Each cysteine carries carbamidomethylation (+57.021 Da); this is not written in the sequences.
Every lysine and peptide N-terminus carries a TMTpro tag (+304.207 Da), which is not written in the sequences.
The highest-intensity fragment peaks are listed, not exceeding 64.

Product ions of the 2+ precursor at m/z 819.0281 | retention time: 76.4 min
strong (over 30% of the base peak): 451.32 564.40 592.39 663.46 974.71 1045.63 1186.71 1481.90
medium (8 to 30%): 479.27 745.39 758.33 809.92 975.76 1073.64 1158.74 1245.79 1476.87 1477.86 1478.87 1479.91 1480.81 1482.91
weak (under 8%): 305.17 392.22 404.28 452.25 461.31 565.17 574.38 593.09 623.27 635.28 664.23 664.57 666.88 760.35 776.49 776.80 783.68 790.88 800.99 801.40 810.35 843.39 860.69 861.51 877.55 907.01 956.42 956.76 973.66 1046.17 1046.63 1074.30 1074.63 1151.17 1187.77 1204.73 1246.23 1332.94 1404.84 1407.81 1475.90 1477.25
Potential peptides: {"SSIAPTIVLK": "99%"}
Modified residues: only the fixed ones; Chemical formula: C63[13C]14H135N13[15N]4O20; Share of listed intensity explained: 63%; Bonds covered: 9 of 9; Protein match: Glutathione hydrolase proenzyme (KY5_6696, A0A291QJS0); Protein's organism: Streptomyces formicae; Precursor neutral mass: 1636.042 Da; Residues whose order the peaks leave open: none
What each peak is: 663.46 y3, 776.49 y4, 877.55 y5, 974.71 y6, 1045.63 y7, 1158.74 y8, 1245.79 y9, 392.22 b1, 479.27 b2, 592.39 b3, 760.35 b5, 861.51 b6, 1073.64 b8, 1186.71 b9, 461.31 b2-H2O, 574.38 b3-H2O, 451.32 y1 or a2, 564.40 y2 or a3, 809.92 prec-H2O^2, 975.76 y6 iso1, 1187.77 b9 iso1

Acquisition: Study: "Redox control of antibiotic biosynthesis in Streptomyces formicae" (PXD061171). This sample is of Streptomyces formicae origin. Sample details: material: whole-cell biomass; medium: SFM agar; time: 5 days growth. Enzyme used for proteolysis: trypsin. Instrument: Orbitrap Eclipse, CID. Fragment m/z values are accurate only to about 0.5.